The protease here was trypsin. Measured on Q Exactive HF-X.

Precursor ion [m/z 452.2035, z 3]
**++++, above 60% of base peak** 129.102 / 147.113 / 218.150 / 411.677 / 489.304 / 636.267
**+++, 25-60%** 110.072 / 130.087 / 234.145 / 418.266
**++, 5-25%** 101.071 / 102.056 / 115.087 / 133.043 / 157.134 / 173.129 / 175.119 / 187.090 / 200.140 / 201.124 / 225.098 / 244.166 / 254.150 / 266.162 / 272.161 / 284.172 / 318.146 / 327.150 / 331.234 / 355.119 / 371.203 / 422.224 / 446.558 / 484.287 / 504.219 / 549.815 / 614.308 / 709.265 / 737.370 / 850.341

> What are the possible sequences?
GC[Carbamidomethyl]HINEC[Carbamidomethyl]LSHK
Confidence in the match: 99%

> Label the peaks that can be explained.
102.056  imm. E
110.072  imm. H
129.102  y1-18
130.087  y1-17
133.043  imm. C(cam)
147.113  y1
266.162  y2-18
284.172  y2
355.119  b3
371.203  y3
484.287  y4

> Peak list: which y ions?
y1, y2, y3 and y4.